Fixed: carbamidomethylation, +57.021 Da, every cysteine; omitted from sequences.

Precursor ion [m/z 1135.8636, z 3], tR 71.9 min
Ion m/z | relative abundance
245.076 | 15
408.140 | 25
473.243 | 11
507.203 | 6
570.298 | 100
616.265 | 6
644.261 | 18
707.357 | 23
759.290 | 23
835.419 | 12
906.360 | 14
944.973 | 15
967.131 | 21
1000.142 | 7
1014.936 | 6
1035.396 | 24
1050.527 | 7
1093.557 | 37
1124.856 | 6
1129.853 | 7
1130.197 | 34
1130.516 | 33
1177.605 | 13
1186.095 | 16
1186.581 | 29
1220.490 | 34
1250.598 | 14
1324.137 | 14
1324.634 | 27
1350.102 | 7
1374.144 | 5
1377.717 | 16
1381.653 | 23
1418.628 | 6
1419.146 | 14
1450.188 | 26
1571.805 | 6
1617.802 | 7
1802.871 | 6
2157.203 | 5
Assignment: DEYVHDFEGQPSLSTEGHSIQTIQHPPSNR (confidence 0.99)
Modifications: none | Elemental formula: C146H217N43O52 | Calculated monoisotopic mass: 3404.5658 Da | Bonds covered: 16 of 29 | From protein: Mothers against decapentaplegic homolog 4 (SMAD4, Q13485) | Organism: Homo sapiens | Neutral mass: 3404.569 Da | Residues the ladder does not order: D1-E2, G9-Q10, P11-L13, S14-E16, G17-H18, S19-I20, Q21-I23, P27-R30
Assigned peaks:
570.298  y5
1093.557  y20 2+
1220.490  b10
1130.197  precursor-NH3 3+
1324.634  y24 2+ isotope
1450.188  y26 2+
408.140  b3
1035.396  b8
759.290  b6
1381.653  y25 2+
707.357  y6
644.261  b5
1377.717  y12
1186.095  y22 2+
245.076  b2
944.973  y17 2+
906.360  b7
1324.137  y24 2+
1250.598  y23 2+
1177.605  y10
835.419  y7
473.243  y4
1129.853  precursor-H2O 3+
1000.142  y27 3+
1350.102  b24 2+
1571.805  y14
1014.936  b18 2+
507.203  b4
1418.628  b25 2+

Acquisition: Biological source: Homo sapiens. Recorded for this sample: strain: K562; treatment: none (nuclear proteome); extract: nuclear extract, FASP digest; method: label-free, SAX fractionation; fraction: SAX pH 4. The protein sample was treated with trypsin for digestion. Fragmentation was done with HCD.